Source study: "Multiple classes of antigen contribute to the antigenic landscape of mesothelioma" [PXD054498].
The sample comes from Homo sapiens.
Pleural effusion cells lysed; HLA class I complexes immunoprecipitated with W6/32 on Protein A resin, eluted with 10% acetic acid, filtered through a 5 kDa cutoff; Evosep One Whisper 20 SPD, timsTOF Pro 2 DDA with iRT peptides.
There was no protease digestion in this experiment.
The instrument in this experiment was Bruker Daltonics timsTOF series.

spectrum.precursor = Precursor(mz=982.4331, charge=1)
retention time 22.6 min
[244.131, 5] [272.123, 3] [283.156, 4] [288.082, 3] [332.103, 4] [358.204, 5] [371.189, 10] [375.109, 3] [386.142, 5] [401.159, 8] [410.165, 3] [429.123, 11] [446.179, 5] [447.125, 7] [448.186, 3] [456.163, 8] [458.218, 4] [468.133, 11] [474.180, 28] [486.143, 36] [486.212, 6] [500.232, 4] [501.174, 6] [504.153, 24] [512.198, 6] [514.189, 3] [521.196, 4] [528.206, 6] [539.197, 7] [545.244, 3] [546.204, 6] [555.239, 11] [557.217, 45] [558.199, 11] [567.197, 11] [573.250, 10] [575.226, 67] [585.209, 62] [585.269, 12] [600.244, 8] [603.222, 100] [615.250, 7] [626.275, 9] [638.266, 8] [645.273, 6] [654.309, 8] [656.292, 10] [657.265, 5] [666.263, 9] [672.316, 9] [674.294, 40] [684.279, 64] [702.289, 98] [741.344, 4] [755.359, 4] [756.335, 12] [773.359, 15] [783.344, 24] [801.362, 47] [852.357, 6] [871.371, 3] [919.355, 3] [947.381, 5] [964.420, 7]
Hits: {"ESDDGVVVY": "99%"}
Mods: none
Elemental formula: C42H63N9O18
Precursor mass error: -3.3 ppm
Matched intensity: 64%
Backbone bonds with an ion: 6 of 8
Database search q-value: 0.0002
From protein: Probable ATP-dependent RNA helicase DDX60 (DDX60, Q8IY21)
Residues: 805-813
Precursor neutral mass: 981.426 Da
Order taken from the database: E1-D3
Annotated peaks: 603.222 is b6; 702.289 is b7; 575.226 is a6; 684.279 is b7-18; 585.209 is b6-18; 801.362 is b8; 674.294 is a7; 486.143 is b5-18; 783.344 is b8-18; 504.153 is b5; 773.359 is a8; 429.123 is b4-18; 371.189 is int DGVV; 964.420 is p-18; 447.125 is b4; 332.103 is b3; 272.123 is int DGV; 375.109 is int SDDG; 288.082 is int DDG